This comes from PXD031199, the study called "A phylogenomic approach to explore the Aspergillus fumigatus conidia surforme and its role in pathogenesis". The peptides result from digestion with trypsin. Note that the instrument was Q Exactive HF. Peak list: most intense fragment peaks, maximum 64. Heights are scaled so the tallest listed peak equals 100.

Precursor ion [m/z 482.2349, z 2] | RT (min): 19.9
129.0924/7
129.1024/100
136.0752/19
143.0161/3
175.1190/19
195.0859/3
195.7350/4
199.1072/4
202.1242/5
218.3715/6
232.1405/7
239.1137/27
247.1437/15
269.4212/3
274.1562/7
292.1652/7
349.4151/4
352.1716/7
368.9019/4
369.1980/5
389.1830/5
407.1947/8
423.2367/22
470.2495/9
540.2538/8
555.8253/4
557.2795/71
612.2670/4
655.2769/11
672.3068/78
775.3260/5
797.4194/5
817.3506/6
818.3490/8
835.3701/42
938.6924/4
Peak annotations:
* 175.1190 = y1 +R
* 232.1405 = y2 +G
* 369.1980 = y3 +H
* 470.2495 = y4 +T
* 557.2795 = y5 +S
* 672.3068 = y6 +D
* 835.3701 = y7 +Y
* 292.1652 = b2 +KY
* 407.1947 = b3 +D
* 352.1716 = y3-NH3
* 540.2538 = y5-NH3
* 655.2769 = y6-NH3
* 818.3490 = y7-NH3
* 274.1562 = b2-H2O
* 389.1830 = b3-H2O
* 195.0859 = int HG
* 239.1137 = int TH
* 136.0752 = immonium Y
Possible sequences:
1) KYDSTHGR, probability 99%
Chemical formula: C40H62N14O14
Precursor mass error: -1.8 ppm
Bond coverage: 7 of 7
Precursor neutral mass: 962.455 Da
Cleavage: one end was not made by the enzyme